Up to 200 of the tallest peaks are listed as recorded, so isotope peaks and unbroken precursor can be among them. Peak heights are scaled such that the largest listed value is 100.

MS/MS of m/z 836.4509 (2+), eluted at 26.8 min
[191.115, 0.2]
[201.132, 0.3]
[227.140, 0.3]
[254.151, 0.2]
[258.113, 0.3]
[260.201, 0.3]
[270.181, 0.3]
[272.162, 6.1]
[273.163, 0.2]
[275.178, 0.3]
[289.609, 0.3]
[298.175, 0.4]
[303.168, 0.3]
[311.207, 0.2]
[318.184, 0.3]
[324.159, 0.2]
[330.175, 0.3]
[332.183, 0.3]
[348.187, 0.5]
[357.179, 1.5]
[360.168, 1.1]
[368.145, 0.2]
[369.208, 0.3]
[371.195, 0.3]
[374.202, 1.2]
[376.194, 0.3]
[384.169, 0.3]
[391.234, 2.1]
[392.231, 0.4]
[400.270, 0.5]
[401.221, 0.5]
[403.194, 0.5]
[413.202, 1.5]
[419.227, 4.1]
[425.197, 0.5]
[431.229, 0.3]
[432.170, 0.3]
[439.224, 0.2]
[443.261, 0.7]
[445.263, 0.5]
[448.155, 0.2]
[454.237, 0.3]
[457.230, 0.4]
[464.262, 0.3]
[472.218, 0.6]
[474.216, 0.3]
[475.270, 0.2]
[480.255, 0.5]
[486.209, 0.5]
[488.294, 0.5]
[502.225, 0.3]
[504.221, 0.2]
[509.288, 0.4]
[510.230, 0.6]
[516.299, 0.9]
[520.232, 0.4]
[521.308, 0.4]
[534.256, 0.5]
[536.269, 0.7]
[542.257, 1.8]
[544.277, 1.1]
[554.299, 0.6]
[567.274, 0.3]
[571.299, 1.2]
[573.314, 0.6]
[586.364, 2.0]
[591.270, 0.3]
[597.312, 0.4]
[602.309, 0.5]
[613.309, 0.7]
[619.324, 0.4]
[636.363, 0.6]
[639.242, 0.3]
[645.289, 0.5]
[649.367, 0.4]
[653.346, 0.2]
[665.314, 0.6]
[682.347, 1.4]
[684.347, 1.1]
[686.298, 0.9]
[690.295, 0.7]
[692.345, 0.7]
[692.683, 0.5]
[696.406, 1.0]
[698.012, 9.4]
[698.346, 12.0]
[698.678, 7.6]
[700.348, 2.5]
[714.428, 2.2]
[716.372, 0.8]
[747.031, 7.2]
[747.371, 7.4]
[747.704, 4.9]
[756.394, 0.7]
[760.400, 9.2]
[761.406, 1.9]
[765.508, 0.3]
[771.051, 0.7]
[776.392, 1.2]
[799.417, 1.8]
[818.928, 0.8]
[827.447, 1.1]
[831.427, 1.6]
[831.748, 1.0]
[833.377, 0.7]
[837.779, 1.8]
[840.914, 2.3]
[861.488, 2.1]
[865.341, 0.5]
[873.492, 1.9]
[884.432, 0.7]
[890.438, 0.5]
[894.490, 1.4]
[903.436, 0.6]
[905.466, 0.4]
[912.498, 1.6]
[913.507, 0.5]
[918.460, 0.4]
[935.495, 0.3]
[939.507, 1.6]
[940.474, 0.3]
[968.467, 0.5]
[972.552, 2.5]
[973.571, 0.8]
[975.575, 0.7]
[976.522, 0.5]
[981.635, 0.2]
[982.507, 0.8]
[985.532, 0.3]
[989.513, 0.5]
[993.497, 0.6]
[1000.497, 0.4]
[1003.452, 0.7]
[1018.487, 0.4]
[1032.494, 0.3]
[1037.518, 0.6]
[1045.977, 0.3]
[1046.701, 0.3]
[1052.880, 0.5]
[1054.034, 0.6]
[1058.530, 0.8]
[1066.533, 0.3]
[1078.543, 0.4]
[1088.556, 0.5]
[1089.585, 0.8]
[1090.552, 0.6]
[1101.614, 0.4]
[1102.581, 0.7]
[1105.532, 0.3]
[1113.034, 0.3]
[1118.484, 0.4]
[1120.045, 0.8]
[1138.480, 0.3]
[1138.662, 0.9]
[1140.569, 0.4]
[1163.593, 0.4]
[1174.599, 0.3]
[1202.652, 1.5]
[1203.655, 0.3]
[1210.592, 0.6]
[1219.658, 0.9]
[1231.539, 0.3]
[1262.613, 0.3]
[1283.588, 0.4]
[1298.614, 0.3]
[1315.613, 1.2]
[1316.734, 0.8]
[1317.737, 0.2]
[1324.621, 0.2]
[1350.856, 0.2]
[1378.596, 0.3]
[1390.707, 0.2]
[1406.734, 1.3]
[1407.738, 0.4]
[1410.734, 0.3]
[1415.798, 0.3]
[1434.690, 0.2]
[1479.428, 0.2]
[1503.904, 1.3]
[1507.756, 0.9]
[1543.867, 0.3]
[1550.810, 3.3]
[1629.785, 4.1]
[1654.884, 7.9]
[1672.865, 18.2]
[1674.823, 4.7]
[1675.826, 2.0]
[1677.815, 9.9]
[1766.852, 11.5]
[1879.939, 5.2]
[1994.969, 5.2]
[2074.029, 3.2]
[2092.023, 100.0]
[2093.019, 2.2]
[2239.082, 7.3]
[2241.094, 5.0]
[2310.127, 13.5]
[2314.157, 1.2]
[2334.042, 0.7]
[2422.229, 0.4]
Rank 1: QEVLTEVIPM(+15.99)LEVR (90%)
Formula: C73H126N18O24S
Bonds covered: 6 of 13
Protein match: Syntaxin-binding protein 5 (Stxbp5, Q8K400)
Neutral mass: 1670.887 Da
Order taken from the database: Q1-V3, P9-R14
Fragment assignments: 760.40 [y6], 700.35 [b6], 972.55 [y8], 873.49 [y7], 761.41 [y6 iso1], 799.42 [b7], 912.50 [b8], 357.18 [b3], 1202.65 [y10], 894.49 [b8-H2O], 682.35 [b6-H2O], 571.30 [b5], 827.45 [precursor-H2O++], 696.41 [y6-CH4SO], 913.51 [b8 iso1], 649.37 [y11-H2O++], 1101.61 [y9], 1203.66 [y10 iso1]
Another precursor seems to contribute: SLAFPDLSEGSSTEDLFQSVKPR [z=3] - 272.16 [b3], 419.23 [b4], 586.36 [y5], 714.43 [y6], 831.43 [b8], 861.49 [y7], 1766.85 [y16], 1879.94 [y17], 1994.97 [y18], 2092.02 [y19], 2239.08 [b21], 2310.13 [y21]

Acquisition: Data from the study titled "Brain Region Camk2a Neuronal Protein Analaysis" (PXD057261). The sample was prepared from Mus musculus. The sample: extract: BONCAT-labelled protein enrichment (DBCO beads). The protein sample was treated with trypsin for digestion. These spectra were measured on timsTOF Pro.